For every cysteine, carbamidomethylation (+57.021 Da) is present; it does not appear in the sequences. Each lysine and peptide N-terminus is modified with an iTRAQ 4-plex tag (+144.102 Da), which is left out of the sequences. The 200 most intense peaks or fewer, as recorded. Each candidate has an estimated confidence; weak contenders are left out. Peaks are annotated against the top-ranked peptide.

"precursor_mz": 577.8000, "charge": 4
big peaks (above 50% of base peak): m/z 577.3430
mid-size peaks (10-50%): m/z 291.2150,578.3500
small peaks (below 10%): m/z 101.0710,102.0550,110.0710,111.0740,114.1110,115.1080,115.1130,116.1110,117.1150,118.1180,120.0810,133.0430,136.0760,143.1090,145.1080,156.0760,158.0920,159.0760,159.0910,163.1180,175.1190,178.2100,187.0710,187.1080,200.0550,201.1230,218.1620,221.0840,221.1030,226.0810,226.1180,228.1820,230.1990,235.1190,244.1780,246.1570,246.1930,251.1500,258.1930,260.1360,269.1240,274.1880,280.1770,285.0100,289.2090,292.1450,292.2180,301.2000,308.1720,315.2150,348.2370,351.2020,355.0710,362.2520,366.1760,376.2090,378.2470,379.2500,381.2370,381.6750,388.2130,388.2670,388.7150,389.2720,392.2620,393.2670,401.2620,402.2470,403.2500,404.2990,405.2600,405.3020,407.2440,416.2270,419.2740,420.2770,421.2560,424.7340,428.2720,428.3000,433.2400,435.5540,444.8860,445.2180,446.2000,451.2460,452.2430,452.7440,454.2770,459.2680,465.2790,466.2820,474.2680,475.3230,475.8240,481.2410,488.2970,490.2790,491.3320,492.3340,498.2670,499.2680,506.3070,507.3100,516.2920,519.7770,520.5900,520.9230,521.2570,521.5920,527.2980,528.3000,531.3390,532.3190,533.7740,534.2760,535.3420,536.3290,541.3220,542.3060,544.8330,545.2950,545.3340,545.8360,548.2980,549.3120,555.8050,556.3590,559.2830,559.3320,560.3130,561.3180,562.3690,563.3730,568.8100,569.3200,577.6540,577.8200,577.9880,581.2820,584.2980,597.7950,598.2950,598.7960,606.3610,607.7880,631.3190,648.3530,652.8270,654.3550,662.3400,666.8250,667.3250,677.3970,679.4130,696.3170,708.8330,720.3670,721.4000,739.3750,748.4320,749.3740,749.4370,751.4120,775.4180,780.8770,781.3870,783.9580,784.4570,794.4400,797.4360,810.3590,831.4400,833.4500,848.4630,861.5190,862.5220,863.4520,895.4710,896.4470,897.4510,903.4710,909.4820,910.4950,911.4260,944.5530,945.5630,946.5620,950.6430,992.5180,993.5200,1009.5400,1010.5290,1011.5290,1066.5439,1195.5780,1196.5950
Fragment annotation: 291.22 y1 +K, 392.26 y2 +T, 491.33 y3 +V, 606.36 y4 +D, 677.40 y5 +A, 748.43 y6 +A, 863.45 y7 +D, 445.22 y14^4, 775.42 b4, 388.21 b4^2, 903.47 b5 +Q, 452.24 b5^2, 1066.54 b6 +Y, 533.77 b6^2, 1195.58 b7 +E, 598.30 b7^2, 666.83 b8^2 +H, 444.89 b8^3, 780.88 b10^2 +LD, 520.92 b10^3, 274.19 y1-NH3, 548.30 y9-H2O^2, 366.18 internal HLD, 101.07 Imm-Q, 102.06 Imm-E, 110.07 Imm-H, 136.08 Imm-Y, 145.11 intact tag, 114.11 reporter, 115.11 reporter, 115.11 reporter, 116.11 reporter, 117.12 reporter, 111.07 Imm-H isotope, 118.12 reporter isotope, 292.22 y1 isotope, 388.72 b4^2 isotope, 393.27 y2 isotope, 452.74 b5^2 isotope, 492.33 y3 isotope, 521.26 b10^3 isotope, 521.59 b10^3 2nd isotope, 534.28 b6^2 isotope, 598.80 b7^2 isotope, 667.33 b8^2 isotope, 749.44 y6 isotope
Likeliest peptide: NKEDQYEHLDAADVTK (99%)
Elemental formula: C91[13C]9H158N25[15N]3O34
Precursor mass error: +0.0 ppm
Matched intensity: 28%
Protein: Heat shock 70 kDa protein 4 (Hspa4, Q61316)
Location: 719-734
Taxon: Mus musculus
Residues whose order the peaks leave open: N1-K2, E3-D4

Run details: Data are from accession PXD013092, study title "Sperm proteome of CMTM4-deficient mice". The specimen is from Mus musculus. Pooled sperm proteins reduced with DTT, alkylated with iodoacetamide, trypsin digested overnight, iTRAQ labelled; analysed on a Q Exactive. The protease used was trypsin. Instrument of acquisition: Q Exactive.